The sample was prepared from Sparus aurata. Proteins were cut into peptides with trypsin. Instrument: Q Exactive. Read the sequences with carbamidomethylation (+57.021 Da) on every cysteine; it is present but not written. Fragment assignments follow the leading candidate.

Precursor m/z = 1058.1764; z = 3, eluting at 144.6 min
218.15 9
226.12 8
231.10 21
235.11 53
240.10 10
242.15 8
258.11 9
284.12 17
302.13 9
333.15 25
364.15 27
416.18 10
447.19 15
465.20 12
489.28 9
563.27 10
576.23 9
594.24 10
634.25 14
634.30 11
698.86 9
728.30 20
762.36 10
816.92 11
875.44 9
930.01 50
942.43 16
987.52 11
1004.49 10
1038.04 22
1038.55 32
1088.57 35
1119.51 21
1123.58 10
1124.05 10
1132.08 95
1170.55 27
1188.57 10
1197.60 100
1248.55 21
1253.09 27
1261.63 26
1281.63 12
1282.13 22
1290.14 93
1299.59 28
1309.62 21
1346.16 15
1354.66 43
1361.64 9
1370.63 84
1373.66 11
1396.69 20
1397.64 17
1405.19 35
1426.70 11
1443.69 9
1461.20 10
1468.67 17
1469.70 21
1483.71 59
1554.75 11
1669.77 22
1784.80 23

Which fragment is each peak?
489.28 = y4; 816.92 = y13(2+); 930.01 = y15(2+); 987.52 = y16(2+); 1038.04 = y17(2+); 1088.57 = y18(2+); 1132.08 = y19(2+); 1197.60 = y20(2+); 1261.63 = y21(2+); 1290.14 = y22(2+); 1354.66 = y23(2+); 1405.19 = y24(2+); 1469.70 = y25(2+); 235.11 = b2; 364.15 = b3; 465.20 = b4; 594.24 = b5; 1123.58 = y19-NH3(2+); 1281.63 = y22-NH3(2+); 1346.16 = y23-NH3(2+); 1461.20 = y25-NH3(2+); 447.19 = b4-H2O; 576.23 = b5-H2O; 1397.64 = b24-H2O(2+); 231.10 = int. ET; 240.10 = int. EQ-H2O; 258.11 = int. EQ; 416.18 = int. TEGQ; 1038.55 = y17(2+) 13C; 1282.13 = y22-NH3(2+) 13C

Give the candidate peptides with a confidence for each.
YAETEGQMSTTDLLNFLLNEQREQVSR
Probability correct: 99%
Likely also present: ATEQQLEEMRVQLEELEDELQATEDAK [z=3] - 218.15 = y2; 302.13 = b3; 563.27 = y5; 634.30 = y6; 762.36 = y7; 875.44 = y8; 1004.49 = y9; 1119.51 = y10; 1248.55 = y11; 1361.64 = y12; 1443.69 = b12